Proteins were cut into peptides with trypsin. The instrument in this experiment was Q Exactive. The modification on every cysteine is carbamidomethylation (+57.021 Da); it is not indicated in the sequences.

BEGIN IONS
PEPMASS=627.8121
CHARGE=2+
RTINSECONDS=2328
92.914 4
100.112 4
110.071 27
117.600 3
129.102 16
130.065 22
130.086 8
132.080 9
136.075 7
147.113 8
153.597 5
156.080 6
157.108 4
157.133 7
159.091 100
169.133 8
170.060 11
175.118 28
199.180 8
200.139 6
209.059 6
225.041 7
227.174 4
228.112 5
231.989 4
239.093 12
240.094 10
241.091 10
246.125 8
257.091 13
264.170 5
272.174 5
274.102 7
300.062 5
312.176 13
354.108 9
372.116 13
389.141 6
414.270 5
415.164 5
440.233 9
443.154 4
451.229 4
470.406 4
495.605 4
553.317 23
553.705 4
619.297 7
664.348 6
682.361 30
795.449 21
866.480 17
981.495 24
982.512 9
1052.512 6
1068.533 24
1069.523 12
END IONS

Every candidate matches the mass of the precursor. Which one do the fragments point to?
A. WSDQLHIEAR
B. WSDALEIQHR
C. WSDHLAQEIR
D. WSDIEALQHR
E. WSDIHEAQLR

B, peptide WSDALEIQHR. Matched b and y ions per candidate: 5 for A, 10 for B, 5 for C, 8 for D and 5 for E.

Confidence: 99%
Peak annotations:
| m/z | ion |
|---|---|
| 110.071 | imm(H) |
| 157.108 | y1-H2O |
| 159.091 | imm(W) |
| 175.118 | y1 |
| 246.125 | a2 |
| 274.102 | int. SDA |
| 312.176 | y2 |
| 389.141 | b3 |
| 440.233 | y3 |
| 553.317 | y4 |
| 619.297 | precursor-NH3++ |
| 664.348 | y5-H2O |
| 682.361 | y5 |
| 795.449 | y6 |
| 866.480 | y7 |
| 981.495 | y8 |
| 1068.533 | y9 |